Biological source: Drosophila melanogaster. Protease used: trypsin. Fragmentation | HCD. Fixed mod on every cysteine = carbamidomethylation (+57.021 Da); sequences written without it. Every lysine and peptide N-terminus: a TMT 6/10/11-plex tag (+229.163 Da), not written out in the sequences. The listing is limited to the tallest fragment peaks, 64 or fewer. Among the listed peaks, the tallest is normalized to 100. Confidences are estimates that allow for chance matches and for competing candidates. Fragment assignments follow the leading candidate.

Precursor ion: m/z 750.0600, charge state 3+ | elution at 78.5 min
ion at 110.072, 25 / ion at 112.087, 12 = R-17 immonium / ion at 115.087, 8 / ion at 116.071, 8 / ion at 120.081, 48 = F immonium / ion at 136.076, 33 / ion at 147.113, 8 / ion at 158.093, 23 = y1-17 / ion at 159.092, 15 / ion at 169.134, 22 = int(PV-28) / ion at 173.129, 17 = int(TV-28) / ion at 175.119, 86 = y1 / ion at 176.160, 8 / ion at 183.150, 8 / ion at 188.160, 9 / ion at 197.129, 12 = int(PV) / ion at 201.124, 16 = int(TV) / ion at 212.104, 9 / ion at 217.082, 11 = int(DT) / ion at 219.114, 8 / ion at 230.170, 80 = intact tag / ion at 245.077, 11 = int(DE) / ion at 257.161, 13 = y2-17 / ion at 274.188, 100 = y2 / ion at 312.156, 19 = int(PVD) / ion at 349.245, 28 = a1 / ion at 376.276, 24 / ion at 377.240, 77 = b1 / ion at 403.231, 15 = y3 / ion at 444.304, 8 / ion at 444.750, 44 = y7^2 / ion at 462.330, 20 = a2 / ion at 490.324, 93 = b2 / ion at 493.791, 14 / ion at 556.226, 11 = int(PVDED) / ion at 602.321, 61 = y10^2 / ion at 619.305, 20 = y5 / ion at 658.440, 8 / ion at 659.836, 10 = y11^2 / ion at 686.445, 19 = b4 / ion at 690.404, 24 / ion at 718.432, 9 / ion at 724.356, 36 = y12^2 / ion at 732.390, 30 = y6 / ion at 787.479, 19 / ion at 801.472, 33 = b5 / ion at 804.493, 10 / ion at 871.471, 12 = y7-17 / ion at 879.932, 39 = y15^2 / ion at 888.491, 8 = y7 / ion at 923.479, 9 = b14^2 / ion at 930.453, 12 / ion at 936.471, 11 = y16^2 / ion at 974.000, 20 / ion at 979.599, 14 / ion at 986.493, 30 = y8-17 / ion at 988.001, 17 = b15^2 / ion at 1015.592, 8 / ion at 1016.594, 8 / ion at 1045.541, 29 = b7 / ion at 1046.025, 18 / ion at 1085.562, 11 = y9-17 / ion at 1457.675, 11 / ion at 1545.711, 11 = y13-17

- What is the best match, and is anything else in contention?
  FLPVDEDTVDRLSEEVR
Assignment confidence: very high
Not ruled out: none

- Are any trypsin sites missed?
  1, namely after R11.

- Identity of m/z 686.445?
  The m/z 686.445 peak is b4, meaning the first 4 residues (FLPV), charge 1+.

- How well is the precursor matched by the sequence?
  From the calculated m/z, 750.0601, an error of -0.2 ppm follows.

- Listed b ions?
  b1, b2, b4, b5, b7, b14 and b15.